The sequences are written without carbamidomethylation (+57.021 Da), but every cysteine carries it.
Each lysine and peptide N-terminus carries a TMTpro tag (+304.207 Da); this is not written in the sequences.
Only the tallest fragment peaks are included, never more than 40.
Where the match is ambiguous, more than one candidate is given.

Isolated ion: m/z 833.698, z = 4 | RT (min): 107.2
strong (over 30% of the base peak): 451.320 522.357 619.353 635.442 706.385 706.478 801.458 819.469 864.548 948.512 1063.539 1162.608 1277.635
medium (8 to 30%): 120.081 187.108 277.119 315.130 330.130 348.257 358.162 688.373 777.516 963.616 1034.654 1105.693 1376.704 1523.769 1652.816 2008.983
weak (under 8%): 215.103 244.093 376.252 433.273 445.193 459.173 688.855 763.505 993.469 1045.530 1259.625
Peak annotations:
  451.320 y1+ +K
  522.357 y2+ +A
  635.442 y3+ +I
  706.478 y4+ +A
  777.516 y5+ +A
  864.548 y6+ +S
  963.616 y7+ +V
  1034.654 y8+ +A
  1105.693 y9+ +A
  376.252 b1+ +A
  433.273 b2+ +G
  619.353 b3+ +W
  706.385 b4+ +S
  819.469 b5+ +L
  948.512 b6+ +E
  1063.539 b7+ +D
  1162.608 b8+ +V
  1277.635 b9+ +D
  1376.704 b10+ +V
  1523.769 b11+ +F
  1652.816 b12+ +E
  2008.983 b15+ +INE
  688.373 b4-H2O+
  801.458 b5-H2O+
  1045.530 b7-H2O+
  1259.625 b9-H2O+
  348.257 a1+
  187.108 internal VS
  215.103 internal DV
  244.093 internal NE
  277.119 internal FE
  315.130 internal NEA
  330.130 internal DVD
  358.162 internal LED
  445.193 internal SLED
  459.173 internal EDVD
  120.081 immonium F
Best match: AGWSLEDVDVFEINEAFAAVSAAIAK
Confidence in the match: 99%
Other possibilities: none found
Theoretical neutral mass: 3330.7633 Da; Explained intensity: 98%; Precursor neutral mass: 3330.763 Da; Order not shown by the fragments: I13-E15, A16-F17

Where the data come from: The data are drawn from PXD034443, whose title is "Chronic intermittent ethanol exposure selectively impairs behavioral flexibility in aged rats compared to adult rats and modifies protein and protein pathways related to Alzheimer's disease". Origin (species): Rattus norvegicus. Sample details: material: hippocampus; time: young adult (8 weeks old at start); tmt mix: ethanol gavage and water gavage rats; fraction: 11. Proteolysis was carried out with trypsin. Instrument = Q Exactive HF.